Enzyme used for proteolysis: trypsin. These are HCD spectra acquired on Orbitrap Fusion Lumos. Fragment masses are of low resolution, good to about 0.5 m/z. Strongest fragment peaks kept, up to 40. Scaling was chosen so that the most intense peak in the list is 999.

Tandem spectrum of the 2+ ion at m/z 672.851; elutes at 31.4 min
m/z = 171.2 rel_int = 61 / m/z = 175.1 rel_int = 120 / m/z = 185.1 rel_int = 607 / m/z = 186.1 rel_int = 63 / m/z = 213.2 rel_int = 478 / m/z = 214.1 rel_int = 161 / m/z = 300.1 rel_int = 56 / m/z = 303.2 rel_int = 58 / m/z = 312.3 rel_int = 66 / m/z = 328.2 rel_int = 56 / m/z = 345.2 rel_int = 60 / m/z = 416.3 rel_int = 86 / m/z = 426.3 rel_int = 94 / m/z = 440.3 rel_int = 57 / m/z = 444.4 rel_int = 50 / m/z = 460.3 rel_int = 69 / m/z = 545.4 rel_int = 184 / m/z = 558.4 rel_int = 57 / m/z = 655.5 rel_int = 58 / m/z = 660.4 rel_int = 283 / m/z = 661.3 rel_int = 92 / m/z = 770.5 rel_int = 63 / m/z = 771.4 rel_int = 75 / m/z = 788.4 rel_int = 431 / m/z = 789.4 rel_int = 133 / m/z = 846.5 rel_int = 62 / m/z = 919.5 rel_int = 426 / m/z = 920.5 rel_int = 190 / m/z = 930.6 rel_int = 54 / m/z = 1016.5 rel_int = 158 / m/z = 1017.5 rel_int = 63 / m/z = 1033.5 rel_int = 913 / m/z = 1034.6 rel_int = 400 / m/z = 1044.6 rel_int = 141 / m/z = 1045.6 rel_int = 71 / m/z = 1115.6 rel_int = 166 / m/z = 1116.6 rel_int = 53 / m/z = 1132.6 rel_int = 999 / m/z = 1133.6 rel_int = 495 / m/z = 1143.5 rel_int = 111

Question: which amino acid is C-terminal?
Arginine, written R.

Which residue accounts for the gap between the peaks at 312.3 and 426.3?
Difference 114.0, in line with asparagine (N) (residue mass 114.0).

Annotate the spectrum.
175.1 y1 +R | 303.2 y2 +Q | 416.3 y3 +L | 545.4 y4 +E | 660.4 y5 +D | 788.4 y6 +Q | 919.5 y7 +M | 460.3 y7^2 | 1033.5 y8 +N | 1132.6 y9 +V | 213.2 b2 +VI | 312.3 b3 +V | 426.3 b4 +N | 770.5 y6-H2O | 771.4 y6-NH3 | 1016.5 y8-NH3 | 1115.6 y9-NH3 | 185.1 a2 | 661.3 y5 M+1 | 789.4 y6 M+1 | 920.5 y7 M+1 | 1017.5 y8-NH3 M+1 | 1034.6 y8 M+1 | 1116.6 y9-NH3 M+1 | 1133.6 y9 M+1

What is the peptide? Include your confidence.
VIVNMQDELQR (prob. 99%)

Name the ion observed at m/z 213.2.
At m/z 213.2 the ion is b2, which denotes the first 2 residues (VI), charge 1+.

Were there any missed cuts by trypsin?
None were missed.

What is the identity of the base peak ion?
m/z 1132.6, ion y9, the last 9 residues (VNMQDELQR), charge 1+.

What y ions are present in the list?
y1, y2, y3, y4, y5, y6, y7, y8 and y9.